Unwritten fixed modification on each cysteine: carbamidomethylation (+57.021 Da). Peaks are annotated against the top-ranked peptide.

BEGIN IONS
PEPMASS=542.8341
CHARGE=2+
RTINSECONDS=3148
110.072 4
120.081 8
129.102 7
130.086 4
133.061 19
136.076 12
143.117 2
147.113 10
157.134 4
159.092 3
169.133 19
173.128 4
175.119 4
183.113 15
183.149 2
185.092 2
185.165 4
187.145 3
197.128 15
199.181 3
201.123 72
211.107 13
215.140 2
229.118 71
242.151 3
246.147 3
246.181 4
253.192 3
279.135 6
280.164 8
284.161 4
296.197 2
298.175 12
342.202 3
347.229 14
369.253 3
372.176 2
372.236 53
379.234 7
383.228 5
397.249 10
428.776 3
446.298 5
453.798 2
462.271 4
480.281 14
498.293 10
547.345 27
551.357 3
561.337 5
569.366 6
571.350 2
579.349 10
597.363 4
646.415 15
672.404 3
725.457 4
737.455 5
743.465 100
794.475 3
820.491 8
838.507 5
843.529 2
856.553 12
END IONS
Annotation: 147.113 -> y1; 246.181 -> y2; 347.229 -> y3; 446.298 -> y4; 547.345 -> y5; 646.415 -> y6; 743.465 -> y7; 372.236 -> y7^2+; 856.553 -> y8; 428.776 -> y8^2+; 229.118 -> b2; 342.202 -> b3; 129.102 -> y1-H2O; 130.086 -> y1-NH3; 725.457 -> y7-H2O; 211.107 -> b2-H2O; 201.123 -> a2; 169.133 -> internal-PV-CO; 197.128 -> internal-PV; 280.164 -> internal-PVT-H2O; 298.175 -> internal-PVT; 498.293 -> internal-PVTVT; 597.363 -> internal-PVTVTV
First choice: EVIPVTVTVK
Conf.: 0.99
Mods: none
Molecular formula: C50H89N11O15
Calculated monoisotopic mass: 1083.6540 Da
Precursor mass error: -0.3 ppm
Matched intensity: 70%
Backbone bonds with an ion: 8 of 9
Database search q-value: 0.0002
Organism: Homo sapiens
Measured neutral mass: 1083.654 Da
Specificity: one end was not made by the enzyme
Order not fixed by the main ion series: E1-V2

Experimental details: This one is from Homo sapiens. Kidney biopsies from children and adults with idiopathic nephrotic syndrome, classified as minimal change disease or focal segmental glomerulosclerosis across three age groups, were laser-microdissected into glomeruli and tubulointerstitium and analysed by label-free proteomics. The aim was to find proteomic patterns related to histological pattern and age. Experimental condition: material: laser-microdissected kidney biopsy tissue (FFPE); clinical group: idiopathic nephrotic syndrome. Digestion of the proteins employed trypsin. Acquisition: HCD on Orbitrap Exploris 480.